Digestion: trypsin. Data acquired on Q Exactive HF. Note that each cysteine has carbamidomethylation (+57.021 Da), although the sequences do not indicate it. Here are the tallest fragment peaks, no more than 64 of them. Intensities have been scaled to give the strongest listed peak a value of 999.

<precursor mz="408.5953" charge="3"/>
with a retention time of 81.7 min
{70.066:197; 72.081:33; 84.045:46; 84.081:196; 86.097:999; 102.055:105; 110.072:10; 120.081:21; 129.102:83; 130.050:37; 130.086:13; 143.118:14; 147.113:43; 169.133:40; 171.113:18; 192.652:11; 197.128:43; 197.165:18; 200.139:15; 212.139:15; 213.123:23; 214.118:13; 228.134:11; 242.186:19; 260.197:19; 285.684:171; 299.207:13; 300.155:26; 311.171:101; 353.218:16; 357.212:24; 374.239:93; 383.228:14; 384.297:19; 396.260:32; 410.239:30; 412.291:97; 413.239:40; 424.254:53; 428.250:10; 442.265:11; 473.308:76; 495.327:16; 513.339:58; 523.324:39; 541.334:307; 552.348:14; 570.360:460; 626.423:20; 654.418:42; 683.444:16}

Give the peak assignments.
70.07 = immonium P | 72.08 = immonium V | 84.05 = immonium E-18 | 84.08 = immonium K-17 | 86.10 = immonium L/I | 102.06 = immonium E | 129.10 = y1-18 | 130.09 = y1-17 | 143.12 = LG-28 internal | 147.11 = y1 | 169.13 = PV-28 internal | 171.11 = LG internal | 197.13 = PV internal | 200.14 = NL-28 internal | 214.12 = VN internal | 228.13 = NL internal | 242.19 = b2 | 260.20 = y2 | 285.68 = y5^2 | 299.21 = b3 | 300.16 = GIE internal | 311.17 = PVN internal | 357.21 = y3-17 | 374.24 = y3 | 384.30 = a4 | 412.29 = b4 | 413.24 = LGIE internal | 424.25 = LPVN internal | 473.31 = y4 | 513.34 = a5 | 523.32 = b5-18 | 541.33 = b5 | 570.36 = y5 | 626.42 = a6 | 654.42 = b6 | 683.44 = y6

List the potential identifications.
KLGIELPVNLK, 0.99

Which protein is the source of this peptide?
Glutamate carboxypeptidase (CNAG_00176, J9VDE9), residues 150 to 160.

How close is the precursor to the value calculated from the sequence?
Compared with the calculated m/z (408.5956), the error amounts to -0.7 ppm.

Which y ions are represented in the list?
y1, y2, y3, y4, y5 and y6.

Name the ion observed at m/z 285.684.
m/z 285.684: y5^2, the last 5 residues (PVNLK), charge 2+.